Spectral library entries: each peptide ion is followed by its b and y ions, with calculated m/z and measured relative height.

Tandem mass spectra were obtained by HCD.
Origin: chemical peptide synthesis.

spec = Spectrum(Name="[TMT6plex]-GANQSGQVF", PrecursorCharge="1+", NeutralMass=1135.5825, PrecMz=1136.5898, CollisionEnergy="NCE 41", mzs=[287.192, 358.229, 472.272, 600.330, 687.362, 744.384, 872.442], intensities=[75, 72, 100, 76, 35, 50, 22], assignment=["b1+", "b2+", "b3+", "b4+", "b5+", "b6+", "b7+"])

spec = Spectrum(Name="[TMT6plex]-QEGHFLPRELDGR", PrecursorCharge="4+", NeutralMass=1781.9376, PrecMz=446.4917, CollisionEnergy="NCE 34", mzs=[120.081, 175.119, 232.140, 319.182, 341.180, 347.167, 358.229, 373.201, 398.891, 413.891, 414.714, 421.728, 432.898, 441.905, 460.251, 471.256, 478.270, 487.271, 517.942, 536.949, 544.293, 551.804, 589.294, 620.333, 648.844, 681.352, 713.365], intensities=[23, 7, 100, 3, 53, 9, 23, 1, 3, 25, 16, 37, 14, 2, 4, 6, 31, 23, 6, 1, 39, 65, 4, 6, 3, 5, 2], assignment=["immonium F", "y1+", "y2+", "y8+++", "b4++", "y3+", "b1+", "y6++", "b8+++", "y10+++", "b5++", "y7++", "y11+++", "b9+++", "y4+", "b6++", "y8++", "b2+", "b11+++", "b12+++", "b3+", "y9++", "y5+", "y10++", "y11++", "b4+", "y12++"])

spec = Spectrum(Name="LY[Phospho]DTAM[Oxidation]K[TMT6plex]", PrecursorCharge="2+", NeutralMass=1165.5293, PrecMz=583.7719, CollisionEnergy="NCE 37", mzs=[348.202, 357.121, 376.276, 472.148, 523.311, 573.196, 594.348, 644.233, 695.396, 810.423, 1053.453], intensities=[4, 100, 91, 79, 64, 14, 57, 3, 27, 44, 11], assignment=["y4++", "b2+", "y1+", "b3+", "y2+", "b4+", "y3+", "b5+", "y4+", "y5+", "y6+"])

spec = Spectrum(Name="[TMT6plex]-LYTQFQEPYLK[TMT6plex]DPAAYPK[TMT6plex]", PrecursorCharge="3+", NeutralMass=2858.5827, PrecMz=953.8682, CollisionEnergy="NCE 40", mzs=[343.254, 376.276, 473.328, 506.318, 607.365, 636.392, 674.405, 707.429, 730.948, 735.424, 778.466, 861.006, 875.519, 882.492, 935.529, 989.556, 990.546, 993.043, 1010.551, 1063.090, 1077.088, 1112.606, 1139.593, 1236.646, 1512.794], intensities=[40, 24, 100, 24, 17, 14, 2, 16, 1, 28, 3, 5, 30, 14, 2, 2, 3, 9, 16, 1, 2, 3, 16, 1, 1], assignment=["b1+", "y1+", "y2+", "b2+", "b3+", "y3+", "y8++", "y4+", "y9++", "b4+", "y5+", "y11++", "y6+", "b5+", "b11++", "y13++", "y7+", "b12++", "b6+", "y14++", "b14++", "b15++", "b7+", "b8+", "b10+"])

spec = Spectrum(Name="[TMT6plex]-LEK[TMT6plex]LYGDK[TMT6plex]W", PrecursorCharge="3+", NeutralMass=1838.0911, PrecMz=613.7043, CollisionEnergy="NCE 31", mzs=[343.254, 415.281, 471.823, 472.297, 553.355, 562.355, 581.865, 639.379, 677.382, 684.408, 734.403, 748.929, 897.467, 1010.551, 1277.751], intensities=[12, 13, 24, 14, 25, 63, 7, 100, 6, 19, 26, 33, 20, 11, 5], assignment=["b1+", "b3++", "b4++", "b2+", "b5++", "y2+", "b6++", "b7++", "y3+", "y7++", "y4+", "y8++", "y5+", "y6+", "b7+"])

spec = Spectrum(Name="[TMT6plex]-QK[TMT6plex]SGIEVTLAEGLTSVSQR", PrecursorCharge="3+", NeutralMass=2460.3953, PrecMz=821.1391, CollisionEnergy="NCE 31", mzs=[175.119, 303.178, 390.210, 401.763, 430.274, 486.816, 489.278, 524.275, 551.337, 576.310, 600.871, 651.395, 677.358, 707.937, 743.456, 790.442, 807.977, 836.488, 847.463, 893.030, 943.554, 976.506, 1047.543, 1052.594, 1080.120, 1101.667, 1144.149, 1160.627, 1200.735, 1261.675, 1301.783, 1360.743, 1489.786], intensities=[17, 3, 9, 2, 8, 21, 6, 2, 76, 15, 70, 100, 28, 77, 75, 21, 68, 40, 66, 21, 18, 55, 71, 6, 6, 8, 12, 28, 8, 30, 5, 11, 7], assignment=["y1+", "y2+", "y3+", "b3++", "b4++", "b5++", "y4+", "y10++", "b6++", "y5+", "b7++", "b8++", "y6+", "b9++", "b10++", "y7+", "b11++", "b12++", "y8+", "b13++", "b14++", "y9+", "y10+", "y18++", "b17++", "b6+", "b18++", "y11+", "b7+", "y12+", "b8+", "y13+", "y14+"])

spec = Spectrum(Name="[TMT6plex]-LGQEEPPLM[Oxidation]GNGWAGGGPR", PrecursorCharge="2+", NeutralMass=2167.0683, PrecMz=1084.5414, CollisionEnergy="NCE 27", mzs=[175.119, 272.172, 329.193, 343.254, 386.215, 400.276, 443.236, 514.273, 528.334, 657.377, 691.835, 700.353, 757.374, 786.419, 871.417, 883.472, 913.418, 928.438, 1093.609, 1240.645, 1285.611, 1382.663, 1511.706], intensities=[1, 2, 3, 21, 2, 7, 7, 5, 12, 26, 11, 1, 4, 100, 1, 5, 1, 8, 5, 3, 2, 20, 3], assignment=["y1+", "y2+", "y3+", "b1+", "y4+", "b2+", "y5+", "y6+", "b3+", "b4+", "y14++", "y7+", "y8+", "b5+", "y9+", "b6+", "y18++", "y10+", "b8+", "b9+", "y13+", "y14+", "y15+"])

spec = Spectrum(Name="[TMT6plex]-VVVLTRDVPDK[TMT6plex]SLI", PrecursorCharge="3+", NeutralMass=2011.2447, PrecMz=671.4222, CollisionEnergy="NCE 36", mzs=[132.102, 245.186, 329.239, 428.307, 449.308, 451.281, 506.821, 527.375, 556.355, 604.882, 636.380, 640.460, 662.395, 686.904, 689.476, 741.507, 743.446, 792.980, 804.503, 842.514, 884.540, 901.556, 1000.624, 1012.635, 1111.704, 1115.651], intensities=[1, 1, 34, 18, 14, 17, 64, 24, 14, 1, 2, 22, 100, 4, 54, 7, 5, 9, 5, 27, 1, 34, 9, 2, 2, 3], assignment=["y1+", "y2+", "b1+", "b2+", "b6++", "y6++", "b7++", "b3+", "b8++", "b9++", "y9++", "b4+", "b10++", "y10++", "y4+", "b5+", "y11++", "y12++", "y5+", "y13++", "b12++", "y6+", "y7+", "b7+", "b8+", "y8+"])

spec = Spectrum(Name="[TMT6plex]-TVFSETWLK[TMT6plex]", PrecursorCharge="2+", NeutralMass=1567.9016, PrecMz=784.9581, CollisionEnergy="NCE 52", mzs=[331.218, 376.276, 430.286, 489.360, 577.355, 664.387, 675.439, 793.429, 894.477], intensities=[100, 30, 46, 12, 22, 14, 2, 12, 3], assignment=["b1+", "y1+", "b2+", "y2+", "b3+", "b4+", "y3+", "b5+", "b6+"])

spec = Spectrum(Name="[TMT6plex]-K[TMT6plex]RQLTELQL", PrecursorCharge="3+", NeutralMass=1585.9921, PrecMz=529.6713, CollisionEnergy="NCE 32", mzs=[132.102, 260.160, 372.268, 492.840, 543.363, 607.885, 664.427, 728.456], intensities=[29, 9, 2, 3, 6, 100, 91, 53], assignment=["y1+", "y2+", "b2++", "b4++", "b5++", "b6++", "b7++", "b8++"])

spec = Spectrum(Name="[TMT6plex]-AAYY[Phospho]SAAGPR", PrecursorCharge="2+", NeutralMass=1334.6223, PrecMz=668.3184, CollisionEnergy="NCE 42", mzs=[175.119, 272.172, 301.207, 329.193, 372.244, 400.230, 471.267, 535.308, 558.299, 778.337, 801.329, 865.369, 936.407, 964.392, 1007.444, 1035.430, 1064.465], intensities=[100, 37, 82, 47, 63, 27, 16, 49, 10, 25, 9, 34, 29, 13, 16, 25, 13], assignment=["y1+", "y2+", "b1+", "y3+", "b2+", "y4+", "y5+", "b3+", "y6+", "b4+", "y7+", "b5+", "b6+", "y8+", "b7+", "y9+", "b8+"])